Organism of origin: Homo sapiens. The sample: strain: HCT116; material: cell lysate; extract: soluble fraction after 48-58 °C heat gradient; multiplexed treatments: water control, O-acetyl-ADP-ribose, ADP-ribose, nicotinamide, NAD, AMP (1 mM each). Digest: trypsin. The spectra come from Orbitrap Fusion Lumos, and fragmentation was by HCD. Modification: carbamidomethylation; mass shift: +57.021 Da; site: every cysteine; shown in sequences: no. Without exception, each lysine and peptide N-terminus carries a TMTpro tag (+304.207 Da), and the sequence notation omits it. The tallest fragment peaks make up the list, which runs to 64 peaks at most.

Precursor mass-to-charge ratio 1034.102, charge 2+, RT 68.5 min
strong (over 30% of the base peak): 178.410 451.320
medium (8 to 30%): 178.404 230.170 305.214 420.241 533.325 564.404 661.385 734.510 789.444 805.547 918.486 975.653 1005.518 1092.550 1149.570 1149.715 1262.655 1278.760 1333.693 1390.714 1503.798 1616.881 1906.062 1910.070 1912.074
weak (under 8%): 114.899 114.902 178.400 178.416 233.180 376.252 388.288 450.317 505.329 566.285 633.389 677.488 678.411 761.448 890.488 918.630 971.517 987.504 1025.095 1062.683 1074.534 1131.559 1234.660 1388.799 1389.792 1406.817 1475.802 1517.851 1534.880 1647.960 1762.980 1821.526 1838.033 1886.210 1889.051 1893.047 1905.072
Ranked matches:
1. DLQQESSGIAGILK (confidence 0.99)
Modified residues: only the fixed ones
Share of listed intensity explained: 66%
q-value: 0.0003
From protein: Prolyl endopeptidase (PREP, P48147)
Residues: 265-278
Measured neutral mass: 2066.189 Da
Peak identities: 451.320 -> y1 +K, 564.404 -> y2 +L, 677.488 -> y3 +I, 734.510 -> y4 +G, 805.547 -> y5 +A, 918.630 -> y6 +I, 975.653 -> y7 +G, 1062.683 -> y8 +S, 1149.715 -> y9 +S, 1278.760 -> y10 +E, 1406.817 -> y11 +Q, 1534.880 -> y12 +Q, 1647.960 -> y13 +L, 420.241 -> b1 +D, 533.325 -> b2 +L, 661.385 -> b3 +Q, 789.444 -> b4 +Q, 918.486 -> b5 +E, 1005.518 -> b6 +S, 1092.550 -> b7 +S, 1149.570 -> b8 +G, 1262.655 -> b9 +I, 1333.693 -> b10 +A, 1390.714 -> b11 +G, 1503.798 -> b12 +I, 1616.881 -> b13 +L, 1388.799 -> y11-H2O, 1389.792 -> y11-NH3, 1517.851 -> y12-NH3, 987.504 -> b6-H2O, 1074.534 -> b7-H2O, 1131.559 -> b8-H2O, 505.329 -> a2, 633.389 -> a3, 761.448 -> a4, 890.488 -> a5, 1234.660 -> a9, 1475.802 -> a12, 1025.095 -> precursor-H2O^2+, 305.214 -> cleaved tag